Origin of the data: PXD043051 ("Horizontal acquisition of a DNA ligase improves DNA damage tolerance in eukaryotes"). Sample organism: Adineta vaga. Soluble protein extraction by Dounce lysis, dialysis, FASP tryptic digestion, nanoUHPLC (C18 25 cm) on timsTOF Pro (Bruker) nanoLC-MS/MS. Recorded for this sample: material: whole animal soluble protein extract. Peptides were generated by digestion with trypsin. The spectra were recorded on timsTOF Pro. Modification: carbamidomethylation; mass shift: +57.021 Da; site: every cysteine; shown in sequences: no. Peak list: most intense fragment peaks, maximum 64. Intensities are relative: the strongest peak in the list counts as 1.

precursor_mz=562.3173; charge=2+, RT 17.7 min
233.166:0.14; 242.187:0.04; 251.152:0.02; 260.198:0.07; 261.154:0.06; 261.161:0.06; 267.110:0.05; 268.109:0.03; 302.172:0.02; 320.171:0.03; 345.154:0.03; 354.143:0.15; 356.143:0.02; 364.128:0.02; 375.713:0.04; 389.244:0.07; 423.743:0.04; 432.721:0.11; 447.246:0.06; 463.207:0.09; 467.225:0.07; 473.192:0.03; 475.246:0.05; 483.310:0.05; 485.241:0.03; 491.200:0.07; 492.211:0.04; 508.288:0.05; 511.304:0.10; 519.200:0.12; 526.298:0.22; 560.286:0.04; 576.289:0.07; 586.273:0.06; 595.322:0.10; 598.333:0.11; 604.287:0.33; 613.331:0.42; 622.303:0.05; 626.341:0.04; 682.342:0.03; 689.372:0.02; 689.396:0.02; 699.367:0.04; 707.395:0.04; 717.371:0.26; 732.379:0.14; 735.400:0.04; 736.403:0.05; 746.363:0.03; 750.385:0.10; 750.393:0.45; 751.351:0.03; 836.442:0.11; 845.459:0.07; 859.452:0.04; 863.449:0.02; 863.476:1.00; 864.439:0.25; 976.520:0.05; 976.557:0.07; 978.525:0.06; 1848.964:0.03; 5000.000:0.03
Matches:
1) FILHSHELK [99%]
Modifications: none
Molecular formula: C53H82N14O13
Calculated monoisotopic mass: 1122.6186 Da
Share of listed intensity explained: 65%
Cleavages seen: 7 of 8
Precursor neutral mass: 1122.620 Da
Stretches of unproven order: L8-K9
Peak assignments: 233.166 is a2; 242.187 is y2-H2O; 251.152 is int LH; 260.198 is y2; 261.161 is b2; 267.110 is int HE; 354.143 is int SHE; 389.244 is y3; 432.721 is b7^2+; 467.225 is int SHEL; 483.310 is a4; 491.200 is int HSHE; 508.288 is y4-H2O; 511.304 is b4; 526.298 is y4; 595.322 is y5-H2O; 598.333 is b5; 613.331 is y5; 732.379 is y6-H2O; 735.400 is b6; 750.393 is y6; 836.442 is a7; 845.459 is y7-H2O; 863.476 is y7; 864.439 is b7; 976.557 is y8